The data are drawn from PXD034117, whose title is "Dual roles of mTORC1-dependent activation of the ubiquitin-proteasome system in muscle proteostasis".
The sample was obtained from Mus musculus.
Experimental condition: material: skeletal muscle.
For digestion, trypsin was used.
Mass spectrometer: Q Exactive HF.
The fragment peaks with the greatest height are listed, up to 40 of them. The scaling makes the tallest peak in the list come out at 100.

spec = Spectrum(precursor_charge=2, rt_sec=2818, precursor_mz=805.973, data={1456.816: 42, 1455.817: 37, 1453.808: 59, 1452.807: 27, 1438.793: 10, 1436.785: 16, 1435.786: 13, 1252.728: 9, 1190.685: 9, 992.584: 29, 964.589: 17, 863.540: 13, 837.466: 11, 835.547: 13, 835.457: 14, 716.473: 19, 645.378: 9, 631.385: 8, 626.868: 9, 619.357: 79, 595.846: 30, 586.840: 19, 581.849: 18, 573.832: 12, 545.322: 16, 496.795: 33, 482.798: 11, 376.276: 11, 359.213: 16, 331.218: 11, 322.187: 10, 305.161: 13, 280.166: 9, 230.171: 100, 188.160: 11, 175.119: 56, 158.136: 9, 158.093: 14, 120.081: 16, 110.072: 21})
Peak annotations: 175.119 y1 | 322.187 y2 | 619.357 y5 | 1252.728 y8 | 626.868 y8^2 | 359.213 b1 | 716.473 b2 | 863.540 b3 | 992.584 b4 | 496.795 b4^2 | 545.322 b5^2 | 1190.685 b6 | 595.846 b6^2 | 645.378 b7^2 | 158.093 y1-17 | 305.161 y2-17 | 586.840 b6-18^2 | 331.218 a1 | 835.547 a3 | 964.589 a4 | 120.081 immonium F | 230.171 tag ion
Match: [+229.1629]-EK[+229.1629]FEPTVFR
Confidence: high
Alternatives: none close
Mods: a TMT 6/10/11-plex tag on the N-terminus and a TMT 6/10/11-plex tag on K2 | Molecular formula: C70[13C]8H121N15[15N]2O19 | Monoisotopic mass: 1609.9234 Da | Matched intensity: 61% | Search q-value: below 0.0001 | Protein: eIF5-mimic protein 1 (Bzw2, Q91VK1) | Protein positions: 23-31 | Taxon: Mus musculus | Measured neutral mass: 1609.931 Da | Residues the ladder does not order: none